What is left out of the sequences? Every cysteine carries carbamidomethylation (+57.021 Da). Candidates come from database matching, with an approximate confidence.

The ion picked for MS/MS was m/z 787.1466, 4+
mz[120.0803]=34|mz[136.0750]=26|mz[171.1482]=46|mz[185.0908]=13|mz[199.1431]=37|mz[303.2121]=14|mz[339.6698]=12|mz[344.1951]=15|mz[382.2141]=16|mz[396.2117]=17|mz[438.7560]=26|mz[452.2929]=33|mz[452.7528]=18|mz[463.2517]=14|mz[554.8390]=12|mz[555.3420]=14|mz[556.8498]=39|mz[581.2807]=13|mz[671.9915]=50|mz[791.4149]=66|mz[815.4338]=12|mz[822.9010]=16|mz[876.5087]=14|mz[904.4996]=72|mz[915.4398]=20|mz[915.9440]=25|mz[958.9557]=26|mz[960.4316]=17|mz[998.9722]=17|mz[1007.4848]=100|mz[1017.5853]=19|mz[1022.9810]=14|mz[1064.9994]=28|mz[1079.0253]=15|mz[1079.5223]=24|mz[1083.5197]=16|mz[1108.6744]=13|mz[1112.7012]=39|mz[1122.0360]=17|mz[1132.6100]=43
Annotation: imm(F) 120.08, imm(Y) 136.08, PS internal 185.09, y2 303.21, b5^2 339.67, b6^2 396.21, b7^2 452.75, b4 581.28, y17^3 671.99, b6 791.41, y13^2 822.90, a7 876.51, b7 904.50, y15^2 915.44, y15^2 iso1 915.94, y16^2 958.96, y17-NH3^2 998.97, y17^2 1007.48, b8 1017.59, y18^2 1065.00, y8 1083.52, b9 1132.61
Interpretation: FNRYPLIIDPSGQATEFIMNEYKDRK 90%
Mods: none
Molecular formula: C142H217N37O42S
Theoretical neutral mass: 3144.5703 Da
Precursor error: -4.1 ppm
Precursor neutral mass: 3144.557 Da
Order not fixed by the main ion series: F1-Y4, G12-Q13, A14-I18, M19-D24, R25-K26

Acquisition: Sample: Homo sapiens. Digestion: trypsin. MS2 fragmentation method: HCD.